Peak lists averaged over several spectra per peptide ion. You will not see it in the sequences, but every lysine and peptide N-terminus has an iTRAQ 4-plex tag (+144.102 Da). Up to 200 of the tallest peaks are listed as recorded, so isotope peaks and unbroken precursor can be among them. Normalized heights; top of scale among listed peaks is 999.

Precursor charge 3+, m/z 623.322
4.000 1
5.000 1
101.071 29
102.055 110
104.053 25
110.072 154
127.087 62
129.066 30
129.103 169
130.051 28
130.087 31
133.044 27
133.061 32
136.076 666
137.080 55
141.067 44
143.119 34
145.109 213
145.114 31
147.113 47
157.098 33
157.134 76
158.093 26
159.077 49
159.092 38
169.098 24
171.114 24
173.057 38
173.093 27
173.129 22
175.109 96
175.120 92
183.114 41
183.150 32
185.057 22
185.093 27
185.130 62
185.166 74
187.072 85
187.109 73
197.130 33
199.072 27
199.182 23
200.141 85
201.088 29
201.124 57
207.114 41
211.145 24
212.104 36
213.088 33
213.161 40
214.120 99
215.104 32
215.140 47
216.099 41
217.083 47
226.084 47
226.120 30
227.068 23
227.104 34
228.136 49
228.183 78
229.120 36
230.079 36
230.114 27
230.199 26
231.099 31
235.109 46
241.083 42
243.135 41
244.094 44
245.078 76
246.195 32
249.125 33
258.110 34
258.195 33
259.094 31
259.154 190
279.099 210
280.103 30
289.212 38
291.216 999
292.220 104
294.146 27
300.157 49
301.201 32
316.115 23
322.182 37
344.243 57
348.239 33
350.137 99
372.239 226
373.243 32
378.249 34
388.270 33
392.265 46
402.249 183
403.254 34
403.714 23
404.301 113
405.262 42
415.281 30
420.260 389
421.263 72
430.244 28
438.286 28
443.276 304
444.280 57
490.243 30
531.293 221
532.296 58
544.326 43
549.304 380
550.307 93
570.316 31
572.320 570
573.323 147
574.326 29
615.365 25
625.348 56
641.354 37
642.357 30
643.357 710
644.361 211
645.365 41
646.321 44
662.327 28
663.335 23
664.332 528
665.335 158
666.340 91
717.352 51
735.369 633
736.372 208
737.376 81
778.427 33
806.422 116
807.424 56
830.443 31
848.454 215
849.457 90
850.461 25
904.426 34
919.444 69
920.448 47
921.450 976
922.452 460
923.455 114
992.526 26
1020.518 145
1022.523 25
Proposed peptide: NIAEAYDVLADEEK [99%]
PTMs: only the fixed ones
Calculated monoisotopic mass: 1866.9455 Da
Intensity explained: 79%
Backbone bonds with an ion: 13 of 13
Assigned peaks: y1 at 291.216; y2 at 420.260; y3 at 549.304; y4 at 664.332; y5 at 735.369; y6 at 848.454; b1 at 259.154; b2 at 372.239; b3 at 443.276; b4 at 572.320; b5 at 643.357; b6 at 806.422; b7 at 921.450; b8 at 1020.518; y2-H2O at 402.249; y3-H2O at 531.293; y4-H2O at 646.321; y5-H2O at 717.352; y6-H2O at 830.443; b5-H2O at 625.348; b7-NH3 at 904.426; a2 at 344.243; a3 at 415.281; a4 at 544.326; a5 at 615.365; a6 at 778.427; a8 at 992.526; internal IA-CO at 157.134; internal AD-CO at 159.077; internal AE-CO at 173.093; internal IA at 185.130; internal VL-CO at 185.166; internal AD at 187.072; internal DV-CO at 187.109; internal AE at 201.088; internal AY-CO at 207.114; internal VL at 213.161; internal DV at 215.104; internal DE-CO at 217.083; internal DE-H2O at 227.068; internal EE-CO at 231.099; internal AY at 235.109; internal EE-H2O at 241.083; internal DE at 245.078; internal EE at 259.094; internal YD at 279.099; internal LAD at 300.157; internal ADE at 316.115; internal AYD at 350.137; E immonium at 102.055; Y immonium at 136.076; tag ion at 145.109; Y immonium isotope at 137.080; internal YD isotope at 280.103; y1 isotope at 292.220; b2 isotope at 373.243; y2-H2O isotope at 403.254; y2 isotope at 421.263; b3 isotope at 444.280; y3-H2O isotope at 532.296; y3 isotope at 550.307; b4 isotope at 573.323; b4 2nd isotope at 574.326; b5 isotope at 644.361; b5 2nd isotope at 645.365; y4 isotope at 665.335; y4 2nd isotope at 666.340; y5 isotope at 736.372; y5 2nd isotope at 737.376; b6 isotope at 807.424; y6 isotope at 849.457; y6 2nd isotope at 850.461; b7 isotope at 922.452; b7 2nd isotope at 923.455

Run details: In terms of species, the sample is from Plasmodium falciparum. Frag. method: HCD.